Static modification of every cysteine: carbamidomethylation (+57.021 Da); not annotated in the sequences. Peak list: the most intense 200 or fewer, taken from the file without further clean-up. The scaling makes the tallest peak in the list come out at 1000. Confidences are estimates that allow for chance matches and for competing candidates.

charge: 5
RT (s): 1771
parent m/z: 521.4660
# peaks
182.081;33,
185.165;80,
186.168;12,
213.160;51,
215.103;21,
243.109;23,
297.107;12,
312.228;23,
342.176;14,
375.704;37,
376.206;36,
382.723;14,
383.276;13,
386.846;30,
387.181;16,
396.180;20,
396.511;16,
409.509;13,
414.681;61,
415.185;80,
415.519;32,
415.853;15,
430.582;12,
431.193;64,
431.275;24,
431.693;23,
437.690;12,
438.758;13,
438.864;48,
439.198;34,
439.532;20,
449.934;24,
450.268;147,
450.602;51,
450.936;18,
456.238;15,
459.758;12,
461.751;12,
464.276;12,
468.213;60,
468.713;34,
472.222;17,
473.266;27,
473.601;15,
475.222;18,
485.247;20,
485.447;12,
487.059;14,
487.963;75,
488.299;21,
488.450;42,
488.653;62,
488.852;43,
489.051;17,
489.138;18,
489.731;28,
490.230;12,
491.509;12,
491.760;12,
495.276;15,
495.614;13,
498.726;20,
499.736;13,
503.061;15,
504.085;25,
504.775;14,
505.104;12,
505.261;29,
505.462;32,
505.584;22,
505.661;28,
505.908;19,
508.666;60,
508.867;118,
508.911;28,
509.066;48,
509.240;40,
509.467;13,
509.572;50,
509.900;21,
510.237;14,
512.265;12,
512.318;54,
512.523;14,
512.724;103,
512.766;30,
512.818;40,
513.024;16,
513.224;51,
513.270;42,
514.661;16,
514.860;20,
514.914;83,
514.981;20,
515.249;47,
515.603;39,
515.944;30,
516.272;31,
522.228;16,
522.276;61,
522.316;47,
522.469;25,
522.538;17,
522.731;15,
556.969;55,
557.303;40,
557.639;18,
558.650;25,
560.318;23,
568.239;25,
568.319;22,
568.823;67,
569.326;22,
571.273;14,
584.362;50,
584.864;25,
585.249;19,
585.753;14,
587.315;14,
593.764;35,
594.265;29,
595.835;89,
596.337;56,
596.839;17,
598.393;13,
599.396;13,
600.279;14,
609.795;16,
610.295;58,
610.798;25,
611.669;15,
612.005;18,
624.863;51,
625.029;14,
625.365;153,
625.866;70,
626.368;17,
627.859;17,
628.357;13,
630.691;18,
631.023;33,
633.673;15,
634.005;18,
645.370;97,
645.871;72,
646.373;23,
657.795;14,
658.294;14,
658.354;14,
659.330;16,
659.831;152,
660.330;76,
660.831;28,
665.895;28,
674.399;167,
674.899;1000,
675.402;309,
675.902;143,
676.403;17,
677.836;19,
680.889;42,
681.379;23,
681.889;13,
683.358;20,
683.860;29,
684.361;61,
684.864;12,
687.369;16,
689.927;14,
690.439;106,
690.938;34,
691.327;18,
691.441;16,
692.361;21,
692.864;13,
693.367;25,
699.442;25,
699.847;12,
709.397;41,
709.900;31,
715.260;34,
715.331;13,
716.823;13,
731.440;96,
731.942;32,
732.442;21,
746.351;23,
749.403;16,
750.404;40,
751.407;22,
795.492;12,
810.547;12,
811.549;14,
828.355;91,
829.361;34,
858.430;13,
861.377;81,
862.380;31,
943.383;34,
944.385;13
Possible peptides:
#1 M(+15.99)SIRCRDNHGAVAEEALRRAKF: 0.90
Mods: oxidation on M1
Molecular formula: C107H179N39O33S2
Precursor error: -1.3 ppm
Explained intensity: 18%
Species: Chlamydomonas reinhardtii
Neutral mass: 2602.294 Da
Order not shown by the fragments: M1-D7, N8-H9, A16-F22
Identified fragments: 508.87 (p-CH4SO^5+ iso1), 645.37 (y_11^2+), 595.84 (y_10^2+), 415.19 (b_10^3+), 645.87 (y_11^2+ iso1), 508.67 (p-CH4SO^5+), 468.21 (b_7^2+), 596.34 (y_10^2+ iso1), 556.97 (y_15^3+), 438.86 (b_11^3+), 509.07 (p-CH4SO^5+ iso2), 680.89 (y_12^2+), 709.40 (y_13^2+), 557.30 (y_15^3+ iso1), 593.76 (b_9^2+), 439.20 (b_11^3+ iso1), 468.71 (b_7^2+ iso1), 415.52 (b_10^3+ iso1), 709.90 (y_13^2+ iso1), 594.27 (b_9^2+ iso1), 473.27 (y_13^3+), 431.28 (y_7^2+), 646.37 (y_11^2+ iso2), 560.32 (y_9^2+), 396.18 (b_9^3+), 439.53 (b_11^3+ iso2), 585.25 (b_9-NH3^2+), 557.64 (y_15^3+ iso2), 596.84 (y_10^2+ iso2), 396.51 (b_9^3+ iso1), 473.60 (y_13^3+ iso1), 415.85 (b_10^3+ iso2), 658.29 (b_11^2+ iso1), 585.75 (b_9-NH3^2+ iso1), 657.80 (b_11^2+), 430.58 (y_11^3+)

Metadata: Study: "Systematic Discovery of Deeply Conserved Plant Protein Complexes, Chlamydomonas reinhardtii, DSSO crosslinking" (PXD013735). Source organism: Chlamydomonas reinhardtii. Co-fractionation and crosslinking mass spectrometry to discover conserved protein complexes in Chlamydomonas reinhardtii. A native cell extract was separated by size exclusion chromatography. Each fraction was crosslinked with DSSO and digested with trypsin or chymotrypsin, and each digest was run twice. Conditions of this sample: run type: fraction series; strain: UTEX 90; material: whole-cell native extract; treatment: DSSO crosslinking (0.5 mM, 1 hour); extract: size exclusion chromatography fraction of native extract; fraction: SEC fraction 14. Cleavage enzyme: chymotrypsin. The spectra come from Orbitrap Fusion Lumos, and fragmentation was by CID.